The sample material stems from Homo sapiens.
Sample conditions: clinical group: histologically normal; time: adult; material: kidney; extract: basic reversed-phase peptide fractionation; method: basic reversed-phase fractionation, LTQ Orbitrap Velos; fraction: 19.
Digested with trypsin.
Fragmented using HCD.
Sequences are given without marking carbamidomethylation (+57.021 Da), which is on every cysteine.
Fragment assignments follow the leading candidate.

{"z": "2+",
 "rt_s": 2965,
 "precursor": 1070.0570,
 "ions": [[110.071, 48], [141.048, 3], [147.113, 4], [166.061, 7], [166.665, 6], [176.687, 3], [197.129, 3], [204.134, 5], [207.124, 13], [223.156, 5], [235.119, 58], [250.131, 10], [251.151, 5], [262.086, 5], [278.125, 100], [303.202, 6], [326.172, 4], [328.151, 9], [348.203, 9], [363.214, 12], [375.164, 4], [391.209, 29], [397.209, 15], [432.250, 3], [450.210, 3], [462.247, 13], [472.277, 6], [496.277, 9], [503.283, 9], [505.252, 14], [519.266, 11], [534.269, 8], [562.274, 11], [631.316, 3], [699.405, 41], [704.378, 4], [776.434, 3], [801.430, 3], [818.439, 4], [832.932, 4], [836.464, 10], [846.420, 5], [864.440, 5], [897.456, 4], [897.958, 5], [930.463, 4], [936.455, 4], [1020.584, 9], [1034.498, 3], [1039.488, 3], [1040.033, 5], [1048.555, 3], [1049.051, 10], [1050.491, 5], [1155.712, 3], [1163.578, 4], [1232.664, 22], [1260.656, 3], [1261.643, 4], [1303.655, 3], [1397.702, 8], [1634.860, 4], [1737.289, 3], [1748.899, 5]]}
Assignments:
mz,ion
147.113,y1
204.134,y2
303.202,y3
432.250,y4
503.283,y5
699.405,y7
836.464,y8
1020.584,y10
1232.664,y12
1634.860,y16
1748.899,y17
278.125,b2
391.209,b3
505.252,b4
562.274,b5
1303.655,b12
250.131,a2
363.214,a3
197.129,internal-PV
207.124,internal-HP-CO
223.156,internal-HI-CO
235.119,internal-HP
251.151,internal-HI
326.172,internal-PDL
397.209,internal-PDLA
496.277,internal-PVAEV
534.269,internal-PDLAH
631.316,internal-PDLAHP
110.071,imm(H)
Proposed peptide: [Carbamyl]-PHINGPFTPDLAHPVAEVGK
Estimated confidence: very strong, 99%
Mods: carbamylation on the N-terminus
Elemental formula: C97H147N27O28
Calculated monoisotopic mass: 2138.0909 Da
Error: +4.0 ppm
Share of listed intensity explained: 72%
From protein: Aconitate hydratase, mitochondrial (ACO2, Q99798)
Residues: 347-366
Residues the ladder does not order: P1-H2, P6-T8, P9-D10, L11-A12, P14-V15